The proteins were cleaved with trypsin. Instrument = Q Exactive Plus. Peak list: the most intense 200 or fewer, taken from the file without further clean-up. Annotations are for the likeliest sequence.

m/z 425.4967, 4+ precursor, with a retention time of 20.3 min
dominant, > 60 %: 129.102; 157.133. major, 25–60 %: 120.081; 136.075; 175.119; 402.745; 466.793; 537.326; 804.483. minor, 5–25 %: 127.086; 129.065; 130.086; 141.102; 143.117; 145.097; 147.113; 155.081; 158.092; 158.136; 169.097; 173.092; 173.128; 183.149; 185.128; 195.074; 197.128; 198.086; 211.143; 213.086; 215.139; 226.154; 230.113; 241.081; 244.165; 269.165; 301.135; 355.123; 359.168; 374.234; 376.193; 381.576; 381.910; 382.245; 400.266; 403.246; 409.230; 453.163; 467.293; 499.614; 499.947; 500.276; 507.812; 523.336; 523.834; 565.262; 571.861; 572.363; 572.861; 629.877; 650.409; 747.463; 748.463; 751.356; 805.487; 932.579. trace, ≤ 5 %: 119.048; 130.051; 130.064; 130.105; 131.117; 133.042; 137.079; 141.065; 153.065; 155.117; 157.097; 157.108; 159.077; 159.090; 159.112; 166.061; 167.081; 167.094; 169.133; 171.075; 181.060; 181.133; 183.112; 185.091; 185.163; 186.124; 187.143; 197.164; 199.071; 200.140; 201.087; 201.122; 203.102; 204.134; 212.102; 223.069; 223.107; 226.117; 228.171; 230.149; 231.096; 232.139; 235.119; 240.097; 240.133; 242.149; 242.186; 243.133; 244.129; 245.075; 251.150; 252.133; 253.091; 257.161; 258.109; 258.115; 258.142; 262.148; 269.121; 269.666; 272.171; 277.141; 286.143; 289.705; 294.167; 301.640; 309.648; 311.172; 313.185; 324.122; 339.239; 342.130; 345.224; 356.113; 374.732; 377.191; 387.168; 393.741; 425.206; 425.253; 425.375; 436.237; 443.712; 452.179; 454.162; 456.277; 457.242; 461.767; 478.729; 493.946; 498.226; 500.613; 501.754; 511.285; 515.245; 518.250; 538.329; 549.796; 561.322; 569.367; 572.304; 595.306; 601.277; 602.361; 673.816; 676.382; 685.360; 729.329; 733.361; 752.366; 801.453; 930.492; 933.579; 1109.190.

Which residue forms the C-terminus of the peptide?
Lysine (K).

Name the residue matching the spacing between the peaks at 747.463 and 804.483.
The residue matching the gap of 57.020 is glycine (G), residue mass 57.021.

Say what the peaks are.
y1-H2O+ 129.102 | y1-NH3+ 130.086 | y1+ 147.113 | a2+ 157.133 | a2+ isotope 158.136 | b2+ 185.128 | y2-H2O+ 226.154 | y2+ 244.165 | y4++ 269.165 | y4++ isotope 269.666 | b3+ 313.185 | int. PLK 339.239 | int. EDP 342.130 | y6++ 374.234 | y6++ isotope 374.732 | y10+++ 381.576 | y10+++ isotope 381.910 | y10+++ 2nd isotope 382.245 | y3+ 400.266 | y7++ 402.745 | y7++ isotope 403.246 | y8++ 466.793 | y8++ isotope 467.293 | y9++ 523.336 | y9++ isotope 523.834 | y4+ 537.326 | y4+ isotope 538.329 | y10++ 571.861 | y10++ isotope 572.363 | y10++ 2nd isotope 572.861 | y5+ 650.409 | y6+ 747.463 | y6+ isotope 748.463 | y7+ 804.483 | y7+ isotope 805.487 | y8+ 932.579 | y8+ isotope 933.579

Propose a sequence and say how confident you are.
AIQEDPLKGPLHRPK (very high)

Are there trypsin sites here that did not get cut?
1, namely after K8.

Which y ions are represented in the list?
y1, y2, y3, y4, y5, y6, y7, y8, y9 and y10.

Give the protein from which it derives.
Uncharacterized protein (PTTT1_LOCUS41284, A0A8J9X5J3), residues 310 to 324.